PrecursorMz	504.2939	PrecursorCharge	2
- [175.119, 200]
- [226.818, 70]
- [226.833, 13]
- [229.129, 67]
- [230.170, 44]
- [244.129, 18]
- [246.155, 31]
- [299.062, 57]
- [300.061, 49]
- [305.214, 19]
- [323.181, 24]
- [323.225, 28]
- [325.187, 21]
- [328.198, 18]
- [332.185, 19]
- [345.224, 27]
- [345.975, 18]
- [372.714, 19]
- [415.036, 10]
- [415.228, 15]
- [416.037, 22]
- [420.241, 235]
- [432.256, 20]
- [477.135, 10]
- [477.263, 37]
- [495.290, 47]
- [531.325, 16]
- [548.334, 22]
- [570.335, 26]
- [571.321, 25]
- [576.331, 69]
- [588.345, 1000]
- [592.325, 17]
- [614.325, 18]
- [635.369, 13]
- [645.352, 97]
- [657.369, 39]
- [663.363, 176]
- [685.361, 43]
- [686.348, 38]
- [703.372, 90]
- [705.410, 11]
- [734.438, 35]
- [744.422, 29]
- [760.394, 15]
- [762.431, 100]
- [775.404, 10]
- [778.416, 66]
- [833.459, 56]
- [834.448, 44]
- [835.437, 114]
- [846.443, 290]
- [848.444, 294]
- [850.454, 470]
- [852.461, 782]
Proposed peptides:
#1 (tmtpro)-DGVSVAR: confident
Explained intensity: 46%
Bonds covered: 6 of 6
Precursor neutral mass: 1006.573 Da
Order not shown by the fragments: none
Ion assignments: 175.119 -> y1; 246.155 -> y2; 345.224 -> y3; 432.256 -> y4; 531.325 -> y5; 588.345 -> y6; 420.241 -> b1; 477.263 -> b2; 576.331 -> b3; 663.363 -> b4; 762.431 -> b5; 229.129 -> y2-NH3; 328.198 -> y3-NH3; 415.228 -> y4-NH3; 570.335 -> y6-H2O; 571.321 -> y6-NH3; 645.352 -> b4-H2O; 744.422 -> b5-H2O; 548.334 -> a3; 635.369 -> a4; 734.438 -> a5; 495.290 -> precursor-H2O 2+; 244.129 -> int(GVS); 305.214 -> tag ion

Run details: The digest was prepared with trypsin. Data were collected on Orbitrap Fusion Lumos.